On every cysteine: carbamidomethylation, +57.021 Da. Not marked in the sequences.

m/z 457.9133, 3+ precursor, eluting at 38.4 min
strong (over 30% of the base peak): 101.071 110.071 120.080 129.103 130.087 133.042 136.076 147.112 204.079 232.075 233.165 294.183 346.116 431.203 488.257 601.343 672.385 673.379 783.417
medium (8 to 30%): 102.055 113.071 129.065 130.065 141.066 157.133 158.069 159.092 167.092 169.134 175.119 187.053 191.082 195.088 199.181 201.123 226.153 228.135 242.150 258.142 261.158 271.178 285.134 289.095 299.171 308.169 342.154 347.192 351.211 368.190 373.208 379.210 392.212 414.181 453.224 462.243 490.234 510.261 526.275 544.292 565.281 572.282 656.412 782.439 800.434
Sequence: CAGGIIQAIGHFK
Probability correct: 0.99
Modifications: only the fixed ones
Chemical formula: C61H98N18O16S
Backbone bonds with an ion: 9 of 12
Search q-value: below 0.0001
Neutral mass: 1370.718 Da
Order not fixed by the main ion series: C1-A2, G10-H11
Peak assignments: 147.11 -> y1 | 294.18 -> y2 | 488.26 -> y4 | 601.34 -> y5 | 672.39 -> y6 | 800.43 -> y7 | 232.08 -> b2 | 289.10 -> b3 | 346.12 -> b4 | 572.28 -> b6 | 129.10 -> y1-H2O | 130.09 -> y1-NH3 | 783.42 -> y7-NH3 | 392.21 -> y7-NH3++ | 133.04 -> a1 | 204.08 -> a2 | 544.29 -> a6 | 129.07 -> int AG | 167.09 -> int GH-CO | 195.09 -> int GH | 228.14 -> int GGI | 242.15 -> int IQ | 285.13 -> int HF | 299.17 -> int AGGI | 308.17 -> int IGH | 342.15 -> int GHF | 379.21 -> int AIGH | 101.07 -> Imm-Q | 110.07 -> Imm-H | 120.08 -> Imm-F

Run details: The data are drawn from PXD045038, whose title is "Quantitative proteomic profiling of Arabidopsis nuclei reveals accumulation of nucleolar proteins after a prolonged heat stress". The specimen is from Arabidopsis thaliana. Sample conditions: strain: Col-0; material: seedling nuclei; time: 15-day-old seedlings; medium: MS medium with 1% sucrose; extract: nuclear protein extract. The protease used was trypsin. Instrument = Q Exactive Plus.